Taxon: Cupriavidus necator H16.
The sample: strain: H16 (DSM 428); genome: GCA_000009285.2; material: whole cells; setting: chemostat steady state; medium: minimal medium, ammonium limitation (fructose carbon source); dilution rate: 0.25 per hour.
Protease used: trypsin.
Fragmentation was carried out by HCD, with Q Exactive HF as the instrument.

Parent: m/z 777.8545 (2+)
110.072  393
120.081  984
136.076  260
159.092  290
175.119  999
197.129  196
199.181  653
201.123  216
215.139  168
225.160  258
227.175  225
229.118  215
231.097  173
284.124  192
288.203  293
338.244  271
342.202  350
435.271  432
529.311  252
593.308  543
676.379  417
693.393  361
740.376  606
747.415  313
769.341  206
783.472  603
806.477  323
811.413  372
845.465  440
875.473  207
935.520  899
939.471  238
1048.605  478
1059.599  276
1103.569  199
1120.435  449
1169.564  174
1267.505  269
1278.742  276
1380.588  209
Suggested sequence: C[Carbamidomethyl]PQC[Carbamidomethyl]GARNHVEAR (doubtful, 25%); else DWYYEHPEFIR (doubtful, 5%)
Another sequence also explains some of the peaks.
Measured neutral mass: 1553.694 Da
Peaks accounted for, taking the likeliest candidate:
175.12  y1 +R
1169.56  y10
1380.59  b12
593.31  y5-H2O
769.34  precursor-NH3++
110.07  imm(H)